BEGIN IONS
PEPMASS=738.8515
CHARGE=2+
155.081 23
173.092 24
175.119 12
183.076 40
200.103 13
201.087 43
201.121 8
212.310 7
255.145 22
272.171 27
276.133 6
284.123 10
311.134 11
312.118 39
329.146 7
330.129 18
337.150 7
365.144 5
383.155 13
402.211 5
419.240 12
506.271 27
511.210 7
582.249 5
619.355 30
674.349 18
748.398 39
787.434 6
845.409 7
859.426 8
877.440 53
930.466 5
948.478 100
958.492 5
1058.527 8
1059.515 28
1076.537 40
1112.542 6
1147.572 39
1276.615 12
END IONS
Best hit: EAEAQAEELSFPR
Assignment confidence: 99%
Molecular formula: C63H97N17O24; Calculated monoisotopic mass: 1475.6892 Da; Precursor mass error: -0.5 ppm; From protein: Pyruvate carboxylase, mitochondrial (PC, P11498); Position in protein: 930-942; Peptide ends: one end was not made by the enzyme
Peaks accounted for: 173.092 a2, 175.119 y1, 183.076 b2-18, 200.103 internal AQ, 201.087 b2, 201.121 internal LS, 255.145 y2-17, 272.171 y2, 311.134 internal EAQ-18, 312.118 b3-18, 329.146 internal EAQ, 330.129 b3, 383.155 b4-18, 402.211 y3-17, 419.240 y3, 506.271 y4, 511.210 b5-18, 582.249 b6-18, 619.355 y5, 748.398 y6, 859.426 y7-18, 877.440 y7, 930.466 y8-18, 948.478 y8, 1058.527 y9-18, 1059.515 y9-17, 1076.537 y9, 1147.572 y10, 1276.615 y11

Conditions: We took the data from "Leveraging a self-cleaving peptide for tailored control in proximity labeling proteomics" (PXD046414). The analysed material came from Homo sapiens. The sample: material: cells; extract: streptavidin pull-down of biotinylated proteins. The digest was prepared with trypsin. The peptides were measured on Q Exactive HF. Where isotope peaks gave a fragment's charge, it was converted to its singly charged m/z.